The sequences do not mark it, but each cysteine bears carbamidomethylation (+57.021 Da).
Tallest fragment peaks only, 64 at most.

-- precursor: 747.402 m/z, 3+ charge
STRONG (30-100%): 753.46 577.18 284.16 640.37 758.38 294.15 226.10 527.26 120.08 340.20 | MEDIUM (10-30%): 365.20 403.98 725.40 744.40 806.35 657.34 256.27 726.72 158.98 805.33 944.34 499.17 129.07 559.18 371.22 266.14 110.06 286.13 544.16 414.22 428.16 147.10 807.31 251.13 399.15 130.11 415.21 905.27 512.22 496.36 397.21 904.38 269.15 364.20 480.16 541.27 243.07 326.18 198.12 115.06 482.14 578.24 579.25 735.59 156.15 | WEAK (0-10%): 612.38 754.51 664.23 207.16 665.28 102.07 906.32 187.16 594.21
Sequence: KGEVLLIPQNGFWTLEMHK (99%)
Explained intensity: 43%
Backbone bonds with an ion: 11 of 18
Precursor neutral mass: 2239.184 Da
Stretches of unproven order: K1-V4, P8-F12
Matched peaks:
ion	m/z
y1	147.10
y2	284.16
y3	415.21
y4	544.16
y5	657.34
y6	758.38
y7	944.34
y12^2	744.40
b4	414.22
b5	527.26
b6	640.37
b7	753.46
y1-H2O	129.07
y2-H2O	266.14
a6	612.38
y3-H2O or b4-NH3	397.21
Imm-H	110.06
Imm-F	120.08
Imm-W	158.98
b7 M+1	754.51

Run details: Digestion protease: trypsin. Instrument: Orbitrap Fusion Lumos. Fragments were measured at unit resolution, so match them within 0.5 m/z.